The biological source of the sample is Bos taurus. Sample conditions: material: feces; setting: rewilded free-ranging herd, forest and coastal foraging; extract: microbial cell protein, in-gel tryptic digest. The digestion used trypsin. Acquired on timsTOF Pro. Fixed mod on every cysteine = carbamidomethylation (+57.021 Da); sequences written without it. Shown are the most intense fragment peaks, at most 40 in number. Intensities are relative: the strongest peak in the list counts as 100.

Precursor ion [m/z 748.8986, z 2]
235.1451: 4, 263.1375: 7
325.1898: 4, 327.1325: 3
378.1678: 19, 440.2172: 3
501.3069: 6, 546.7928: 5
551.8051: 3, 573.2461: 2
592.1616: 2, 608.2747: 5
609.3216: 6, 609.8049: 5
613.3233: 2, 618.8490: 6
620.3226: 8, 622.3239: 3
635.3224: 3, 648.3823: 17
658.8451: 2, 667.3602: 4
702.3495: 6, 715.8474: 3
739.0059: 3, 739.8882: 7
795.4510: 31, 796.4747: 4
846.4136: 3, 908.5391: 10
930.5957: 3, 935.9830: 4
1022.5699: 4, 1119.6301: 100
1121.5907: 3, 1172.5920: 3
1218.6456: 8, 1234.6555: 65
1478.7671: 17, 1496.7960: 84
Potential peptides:
  YVDPNLFFNVLR | 0.99
Formula: C72H105N17O18 | Monoisotopic mass: 1495.7823 Da | Error: +0.2 ppm | Bonds covered: 8 of 11 | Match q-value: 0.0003 | Order not shown by the fragments: N9-R12
Fragment matches:
501.3069	y4
648.3823	y5
795.4510	y6
908.5391	y7
1022.5699	y8
1119.6301	y9
1234.6555	y10
667.3602	y11++
263.1375	b2
378.1678	b3
702.3495	b6
551.8051	y9-NH3++
609.3216	y10-NH3++
658.8451	y11-NH3++
235.1451	a2
739.8882	p-H2O++
1496.7960	p
327.1325	int(DPN)
440.2172	int(DPNL)